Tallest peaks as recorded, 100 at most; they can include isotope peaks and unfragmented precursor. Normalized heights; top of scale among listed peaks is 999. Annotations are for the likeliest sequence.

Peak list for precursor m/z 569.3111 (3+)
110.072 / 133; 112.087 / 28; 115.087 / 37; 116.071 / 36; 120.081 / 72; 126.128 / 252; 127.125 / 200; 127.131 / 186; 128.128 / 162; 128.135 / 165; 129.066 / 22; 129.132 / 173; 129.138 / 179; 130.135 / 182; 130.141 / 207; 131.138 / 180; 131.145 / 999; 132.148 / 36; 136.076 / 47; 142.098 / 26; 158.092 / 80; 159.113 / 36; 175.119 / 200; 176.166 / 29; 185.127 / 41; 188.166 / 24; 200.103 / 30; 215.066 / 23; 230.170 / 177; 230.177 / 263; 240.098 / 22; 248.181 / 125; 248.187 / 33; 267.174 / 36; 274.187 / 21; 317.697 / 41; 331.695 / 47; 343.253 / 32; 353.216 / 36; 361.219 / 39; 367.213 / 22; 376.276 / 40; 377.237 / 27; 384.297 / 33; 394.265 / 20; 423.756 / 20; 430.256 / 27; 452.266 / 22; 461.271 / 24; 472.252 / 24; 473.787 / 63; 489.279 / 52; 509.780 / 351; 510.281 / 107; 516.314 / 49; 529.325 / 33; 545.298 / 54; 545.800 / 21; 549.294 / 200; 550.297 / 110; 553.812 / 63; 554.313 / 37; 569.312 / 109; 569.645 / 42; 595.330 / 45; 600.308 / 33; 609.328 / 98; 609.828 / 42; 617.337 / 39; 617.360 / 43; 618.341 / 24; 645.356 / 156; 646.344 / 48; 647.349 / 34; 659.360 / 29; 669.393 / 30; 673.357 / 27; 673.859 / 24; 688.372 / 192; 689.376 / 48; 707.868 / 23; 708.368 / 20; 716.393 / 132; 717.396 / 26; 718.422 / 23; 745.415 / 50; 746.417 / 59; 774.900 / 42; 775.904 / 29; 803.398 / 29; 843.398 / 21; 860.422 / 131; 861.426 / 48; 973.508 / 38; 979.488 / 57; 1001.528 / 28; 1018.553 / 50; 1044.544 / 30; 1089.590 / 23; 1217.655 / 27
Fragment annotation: {"175.119": "y1 +R", "274.187": "y2 +V", "361.219": "y3 +S", "489.279": "y4 +Q", "617.337": "y5 +Q", "688.372": "y6 +A", "803.398": "y7 +D", "860.422": "y8 +G", "973.508": "y9 +L", "1044.544": "y10 +A", "377.237": "b1 +[TMT6plex]-F", "267.174": "b2^2 +R", "331.695": "b3^2 +E", "367.213": "b4^2 +A", "423.756": "b5^2 +L", "452.266": "b6^2 +G", "1018.553": "b7 +D", "509.780": "b7^2", "1089.590": "b8 +A", "545.298": "b8^2", "1217.655": "b9 +Q", "609.328": "b9^2", "673.357": "b10^2 +Q", "158.092": "y1-17", "472.252": "y4-17", "600.308": "y5-17", "843.398": "y8-17", "516.314": "b2-17", "645.356": "b3-17", "716.393": "b4-17", "1001.528": "b7-17", "707.868": "b11-18^2", "569.312": "precursor^3", "185.127": "internal-AL", "200.103": "internal-AQ", "112.087": "Imm-R-17", "120.081": "Imm-F", "230.170": "intact tag", "126.128": "tag reporter", "127.125": "tag reporter", "127.131": "tag reporter", "128.128": "tag reporter", "128.135": "tag reporter", "129.132": "tag reporter", "129.138": "tag reporter", "130.135": "tag reporter", "130.141": "tag reporter", "131.138": "tag reporter", "131.145": "tag reporter", "132.148": "tag reporter+i", "510.281": "b7^2+i", "545.800": "b8^2+i", "569.645": "precursor^3+i", "609.828": "b9^2+i", "618.341": "y5+i", "673.859": "b10^2+i", "689.376": "y6+i", "708.368": "b11-18^2+i", "717.396": "b4-17+i", "861.426": "y8+i"}
Peptide: [TMT6plex]-FREALGDAQQSVR
ID confidence: 99%
PTMs: a TMT 6/10/11-plex tag on the N-terminus | Molecular formula: C70[13C]4H121N22[15N]O23 | Calculated monoisotopic mass: 1704.9110 Da | Share of listed intensity explained: 74% | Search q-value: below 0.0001 | Species: Homo sapiens | Neutral mass: 1704.911 Da | Residues whose order the peaks leave open: none

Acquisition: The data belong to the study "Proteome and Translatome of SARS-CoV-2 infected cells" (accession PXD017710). Source species: Homo sapiens. Sample details: run type: fraction series; material: cells; fraction: 4. Protease: trypsin. Fragmentation: HCD; instrument: Q Exactive HF.